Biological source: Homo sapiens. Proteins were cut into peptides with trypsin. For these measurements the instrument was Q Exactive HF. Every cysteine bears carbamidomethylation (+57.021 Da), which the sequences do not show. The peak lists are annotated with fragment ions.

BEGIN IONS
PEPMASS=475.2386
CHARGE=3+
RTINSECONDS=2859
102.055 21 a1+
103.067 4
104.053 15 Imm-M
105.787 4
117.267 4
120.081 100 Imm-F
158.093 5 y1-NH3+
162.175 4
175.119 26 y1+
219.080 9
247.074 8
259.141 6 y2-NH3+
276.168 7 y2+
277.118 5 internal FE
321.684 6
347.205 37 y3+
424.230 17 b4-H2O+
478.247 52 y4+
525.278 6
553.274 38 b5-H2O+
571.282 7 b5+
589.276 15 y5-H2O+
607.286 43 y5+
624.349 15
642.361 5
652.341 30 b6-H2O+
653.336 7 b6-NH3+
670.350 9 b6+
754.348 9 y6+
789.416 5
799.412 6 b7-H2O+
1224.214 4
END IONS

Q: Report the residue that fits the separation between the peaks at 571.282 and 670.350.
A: Taking the difference yields 99.068, in agreement with valine (V), residue mass 99.068.

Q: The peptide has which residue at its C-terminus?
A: R = arginine.

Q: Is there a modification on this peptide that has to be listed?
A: The answer is no.

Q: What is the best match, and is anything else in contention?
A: EGVREVFEMATR
Assignment confidence: secure

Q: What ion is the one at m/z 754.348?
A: m/z: 754.348 | Ion: y6+ | Description: the last 6 residues (FEMATR), charge 1+

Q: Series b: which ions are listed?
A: b5 and b6.

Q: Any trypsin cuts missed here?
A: After R4; 1 in total.